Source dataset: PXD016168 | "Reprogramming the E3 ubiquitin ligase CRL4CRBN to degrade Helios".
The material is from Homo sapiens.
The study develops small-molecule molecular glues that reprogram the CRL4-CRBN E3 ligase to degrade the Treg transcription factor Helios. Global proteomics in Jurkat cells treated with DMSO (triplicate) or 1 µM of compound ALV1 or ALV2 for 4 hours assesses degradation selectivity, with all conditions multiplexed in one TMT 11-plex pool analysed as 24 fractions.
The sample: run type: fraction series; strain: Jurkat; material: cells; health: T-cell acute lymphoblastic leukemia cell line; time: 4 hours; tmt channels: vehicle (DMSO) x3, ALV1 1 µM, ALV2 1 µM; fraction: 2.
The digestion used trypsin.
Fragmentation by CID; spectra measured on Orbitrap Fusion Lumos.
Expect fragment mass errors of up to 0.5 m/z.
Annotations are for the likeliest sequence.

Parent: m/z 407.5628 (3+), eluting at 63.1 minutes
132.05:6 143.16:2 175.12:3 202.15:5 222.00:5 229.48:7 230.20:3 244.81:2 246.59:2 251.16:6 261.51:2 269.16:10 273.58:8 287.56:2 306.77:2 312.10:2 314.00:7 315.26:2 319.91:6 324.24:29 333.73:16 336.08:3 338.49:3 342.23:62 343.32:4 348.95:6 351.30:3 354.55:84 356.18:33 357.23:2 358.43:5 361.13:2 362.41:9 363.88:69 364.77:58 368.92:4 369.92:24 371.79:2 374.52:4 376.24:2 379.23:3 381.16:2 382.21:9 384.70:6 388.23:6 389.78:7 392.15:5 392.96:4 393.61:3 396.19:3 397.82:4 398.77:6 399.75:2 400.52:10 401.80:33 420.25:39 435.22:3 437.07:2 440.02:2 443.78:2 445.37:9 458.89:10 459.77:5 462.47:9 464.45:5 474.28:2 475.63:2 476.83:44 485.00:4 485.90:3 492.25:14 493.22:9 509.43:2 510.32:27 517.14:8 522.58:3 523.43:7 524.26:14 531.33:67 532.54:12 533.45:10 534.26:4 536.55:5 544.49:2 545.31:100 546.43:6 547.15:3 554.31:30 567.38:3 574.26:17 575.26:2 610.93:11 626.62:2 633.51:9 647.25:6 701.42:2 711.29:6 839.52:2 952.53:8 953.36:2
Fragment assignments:
m/z 132.05: y(1) +L
m/z 269.16: y(2) +H
m/z 382.21: y(3) +L
m/z 510.32: y(4) +Q
m/z 647.25: y(5) +H
m/z 324.24: y(5)^2
m/z 388.23: b(2) +[+229.1629]-TG
m/z 574.26: b(3) +W
m/z 711.29: b(4) +H
m/z 356.18: b(4)^2
m/z 839.52: b(5) +Q
m/z 420.25: b(5)^2
m/z 952.53: b(6) +L
m/z 476.83: b(6)^2
m/z 545.31: b(7)^2 +H
m/z 363.88: b(7)^3
m/z 401.80: precursor-H2O^3
m/z 575.26: b(3) M+1
m/z 953.36: b(6) M+1
Top candidate: [+229.1629]-TGWHQLHL (near certain)
Calculated monoisotopic mass: 1219.6665 Da | Explained intensity: 39% | Bond coverage: 6 of 7 | Organism: Homo sapiens | Stretches of unproven order: T1-G2